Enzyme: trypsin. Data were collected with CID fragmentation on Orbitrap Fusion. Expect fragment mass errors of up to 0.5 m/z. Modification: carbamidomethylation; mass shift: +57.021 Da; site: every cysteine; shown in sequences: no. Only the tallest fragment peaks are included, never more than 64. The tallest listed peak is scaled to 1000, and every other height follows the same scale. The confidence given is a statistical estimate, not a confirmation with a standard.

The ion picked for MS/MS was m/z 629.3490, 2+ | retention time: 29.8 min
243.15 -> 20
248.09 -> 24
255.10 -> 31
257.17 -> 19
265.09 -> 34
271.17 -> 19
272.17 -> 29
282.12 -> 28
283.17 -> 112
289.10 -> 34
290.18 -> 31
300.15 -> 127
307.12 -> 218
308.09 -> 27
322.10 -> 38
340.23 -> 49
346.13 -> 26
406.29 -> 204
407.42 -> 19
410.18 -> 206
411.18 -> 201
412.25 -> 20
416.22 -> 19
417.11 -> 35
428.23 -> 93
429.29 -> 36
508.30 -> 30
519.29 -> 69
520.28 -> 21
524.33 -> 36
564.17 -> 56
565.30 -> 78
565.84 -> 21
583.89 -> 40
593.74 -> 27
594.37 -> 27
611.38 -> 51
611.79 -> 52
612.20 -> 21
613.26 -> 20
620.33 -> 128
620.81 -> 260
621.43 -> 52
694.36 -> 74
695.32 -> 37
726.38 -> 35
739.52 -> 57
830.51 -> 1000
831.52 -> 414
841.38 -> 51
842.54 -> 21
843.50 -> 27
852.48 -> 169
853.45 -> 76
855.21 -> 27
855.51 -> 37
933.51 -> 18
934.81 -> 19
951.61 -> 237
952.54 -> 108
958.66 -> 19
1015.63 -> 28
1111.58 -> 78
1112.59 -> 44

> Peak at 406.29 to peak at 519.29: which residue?
A gap of 113.00 fits leucine or isoleucine (L/I), residue mass 113.08.

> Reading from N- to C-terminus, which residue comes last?
The residue is lysine (K).

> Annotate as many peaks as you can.
307.12 y2 | 406.29 y3 | 519.29 y4 | 830.51 y7 | 1015.63 y9 | 565.30 y10++ | 243.15 b3 | 300.15 b4 | 428.23 b5 | 739.52 b8 | 852.48 b9 | 951.61 b10 | 1111.58 b11 | 289.10 y2-H2O | 282.12 b4-H2O | 283.17 b4-NH3 | 410.18 b5-H2O | 272.17 a4 | 620.33 parent-H2O++ | 407.42 y3 isotope | 429.29 b5 isotope | 520.28 y4 isotope | 831.52 y7 isotope | 853.45 b9 isotope | 952.54 b10 isotope

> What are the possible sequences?
AGNGKPTLIVCK [99%]

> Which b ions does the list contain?
b3, b4, b5, b8, b9, b10 and b11.

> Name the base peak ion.
That peak, m/z 830.51, is y7: the last 7 residues (PTLIVCK), charge 1+.

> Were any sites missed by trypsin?
The peptide contains none.

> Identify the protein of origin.
Transketolase (AB1Y20_001619, A0AB34K965), residues 278 to 289.